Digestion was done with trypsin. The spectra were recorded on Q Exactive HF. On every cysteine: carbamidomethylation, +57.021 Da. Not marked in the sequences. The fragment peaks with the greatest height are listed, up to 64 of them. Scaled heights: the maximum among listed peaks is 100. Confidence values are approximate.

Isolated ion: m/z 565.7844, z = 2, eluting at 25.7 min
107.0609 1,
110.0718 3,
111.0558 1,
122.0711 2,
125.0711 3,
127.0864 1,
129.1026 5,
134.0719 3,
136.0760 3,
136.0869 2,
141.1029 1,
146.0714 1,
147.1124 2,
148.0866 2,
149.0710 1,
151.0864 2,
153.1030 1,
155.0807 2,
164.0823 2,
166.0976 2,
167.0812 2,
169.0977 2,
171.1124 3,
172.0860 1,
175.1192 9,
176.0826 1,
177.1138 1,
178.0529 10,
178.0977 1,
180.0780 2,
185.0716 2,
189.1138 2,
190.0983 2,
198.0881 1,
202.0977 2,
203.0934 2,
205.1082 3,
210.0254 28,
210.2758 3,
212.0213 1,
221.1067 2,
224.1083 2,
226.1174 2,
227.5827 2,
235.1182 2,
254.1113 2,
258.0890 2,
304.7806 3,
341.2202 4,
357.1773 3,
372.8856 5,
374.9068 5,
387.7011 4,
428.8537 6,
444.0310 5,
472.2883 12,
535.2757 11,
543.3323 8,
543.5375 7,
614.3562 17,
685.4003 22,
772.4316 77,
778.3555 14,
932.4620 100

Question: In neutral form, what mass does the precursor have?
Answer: It comes to 1129.554 Da, via (m/z − 1.00728) × 2.

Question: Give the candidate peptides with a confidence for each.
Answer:
1. TPCSAAAPTVR 99%

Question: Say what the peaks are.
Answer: y9 (932.4620), y8 (772.4316), y7 (685.4003), y4 (472.2883), y1 (175.1192), a2 (171.1124), int. PC (258.0890), int. AP (169.0977), int. AP-CO (141.1029)

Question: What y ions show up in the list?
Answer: y1, y4, y7, y8 and y9.

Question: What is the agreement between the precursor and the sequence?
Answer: -0.7 ppm, based on a calculated m/z of 565.7848.